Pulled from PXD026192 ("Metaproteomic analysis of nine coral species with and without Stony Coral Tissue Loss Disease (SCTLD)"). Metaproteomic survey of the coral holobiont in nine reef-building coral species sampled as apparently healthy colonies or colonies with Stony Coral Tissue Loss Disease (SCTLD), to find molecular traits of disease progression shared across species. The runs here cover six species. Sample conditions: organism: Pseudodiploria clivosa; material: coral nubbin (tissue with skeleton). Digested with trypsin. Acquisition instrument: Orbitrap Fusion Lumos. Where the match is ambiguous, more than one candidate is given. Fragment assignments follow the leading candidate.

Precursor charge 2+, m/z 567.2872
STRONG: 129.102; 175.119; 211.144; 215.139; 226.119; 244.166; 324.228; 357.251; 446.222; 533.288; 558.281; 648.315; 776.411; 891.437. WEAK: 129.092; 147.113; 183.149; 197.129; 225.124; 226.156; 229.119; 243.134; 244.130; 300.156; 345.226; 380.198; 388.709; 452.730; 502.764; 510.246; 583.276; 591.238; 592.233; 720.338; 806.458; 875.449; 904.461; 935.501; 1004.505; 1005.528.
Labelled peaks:
y1	175.119
y3	345.226
y5	533.288
y6	648.315
y7	776.411
y7^2	388.709
y8	891.437
y8^2	446.222
y9^2	502.764
b2	243.134
y7-NH3^2	380.198
b2-H2O	225.124
b5-H2O	583.276
a2	215.139
prec-H2O^2	558.281
int(ID)	229.119
int(DK)	244.130
Best hit: EIDKN[+0.9840]GMVAR (99%)
Modifications: deamidation on N5
Monoisotopic mass: 1132.5547 Da
Share of listed intensity explained: 48%
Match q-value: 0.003
Precursor neutral mass: 1132.560 Da